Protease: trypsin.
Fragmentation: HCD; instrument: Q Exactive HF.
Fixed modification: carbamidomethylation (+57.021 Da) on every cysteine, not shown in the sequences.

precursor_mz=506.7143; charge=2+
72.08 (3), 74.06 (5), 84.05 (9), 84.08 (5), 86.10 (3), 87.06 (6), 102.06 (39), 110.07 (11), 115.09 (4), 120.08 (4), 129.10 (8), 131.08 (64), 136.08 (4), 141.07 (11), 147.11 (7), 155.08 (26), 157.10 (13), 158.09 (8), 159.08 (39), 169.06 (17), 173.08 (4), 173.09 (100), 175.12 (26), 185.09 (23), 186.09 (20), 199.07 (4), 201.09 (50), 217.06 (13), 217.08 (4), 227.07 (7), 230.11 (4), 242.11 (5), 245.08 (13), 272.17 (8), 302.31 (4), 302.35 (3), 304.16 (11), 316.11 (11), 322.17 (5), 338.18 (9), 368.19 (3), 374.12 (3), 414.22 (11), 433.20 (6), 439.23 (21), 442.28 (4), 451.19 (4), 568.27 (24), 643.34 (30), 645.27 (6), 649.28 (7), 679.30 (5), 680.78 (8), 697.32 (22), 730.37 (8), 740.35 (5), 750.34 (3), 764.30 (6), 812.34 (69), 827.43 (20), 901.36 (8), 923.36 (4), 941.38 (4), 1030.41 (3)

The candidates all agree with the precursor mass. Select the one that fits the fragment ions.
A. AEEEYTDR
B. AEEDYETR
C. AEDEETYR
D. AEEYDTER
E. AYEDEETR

C fits best.

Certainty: 0.99
Explained peaks: 173.09 a2 | 812.34 y6 | 201.09 b2 | 102.06 Imm-E | 175.12 y1 | 568.27 y4 | 697.32 y5 | 439.23 y3 | 316.11 b3 | 84.05 Imm-E-H2O | 338.18 y2 | 158.09 y1-NH3 | 679.30 y5-H2O | 74.06 Imm-T | 136.08 Imm-Y | 941.38 y7 | 374.12 internal EDE